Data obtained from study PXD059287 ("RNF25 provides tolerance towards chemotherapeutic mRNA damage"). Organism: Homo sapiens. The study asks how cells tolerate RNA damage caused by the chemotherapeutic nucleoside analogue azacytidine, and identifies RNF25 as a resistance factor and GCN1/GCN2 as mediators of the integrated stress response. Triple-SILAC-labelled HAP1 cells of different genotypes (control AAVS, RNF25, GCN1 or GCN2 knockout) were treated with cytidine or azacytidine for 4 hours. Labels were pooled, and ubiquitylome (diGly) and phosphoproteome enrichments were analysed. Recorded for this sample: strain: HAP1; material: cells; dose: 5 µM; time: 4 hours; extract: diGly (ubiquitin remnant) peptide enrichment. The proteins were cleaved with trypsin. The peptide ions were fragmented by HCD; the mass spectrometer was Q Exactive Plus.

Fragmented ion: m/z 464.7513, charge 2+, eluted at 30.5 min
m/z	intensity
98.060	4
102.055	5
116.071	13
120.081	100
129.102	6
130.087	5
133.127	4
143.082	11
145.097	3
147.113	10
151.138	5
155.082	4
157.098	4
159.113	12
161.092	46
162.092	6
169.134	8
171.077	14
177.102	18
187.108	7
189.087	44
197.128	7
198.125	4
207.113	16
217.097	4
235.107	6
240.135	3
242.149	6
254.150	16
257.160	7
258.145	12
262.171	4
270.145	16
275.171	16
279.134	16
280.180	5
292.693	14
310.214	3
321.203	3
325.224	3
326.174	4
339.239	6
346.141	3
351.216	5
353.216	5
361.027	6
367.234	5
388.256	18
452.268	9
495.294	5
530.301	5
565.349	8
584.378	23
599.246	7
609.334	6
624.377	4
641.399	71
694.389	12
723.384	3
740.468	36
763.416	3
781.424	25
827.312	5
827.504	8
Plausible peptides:
1) FSELTAEK(+4) [0.99]
Mods: a SILAC label on K8
Calculated mass: 927.4851 Da
Precursor error: +3.1 ppm
Share of listed intensity explained: 28%
Backbone bonds with an ion: 7 of 7
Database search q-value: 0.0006
Source protein: T-complex protein 1 subunit epsilon (CCT5, P48643)
Precursor neutral mass: 927.488 Da
Annotation:
  102.055 imm E
  120.081 imm F
  133.127 y1-H2O
  151.138 y1
  207.113 a2
  217.097 b2-H2O
  235.107 b2
  262.171 y2-H2O
  280.180 y2
  346.141 b3-H2O
  351.216 y3
  452.268 y4
  565.349 y5
  694.389 y6
  763.416 y7-H2O
  781.424 y7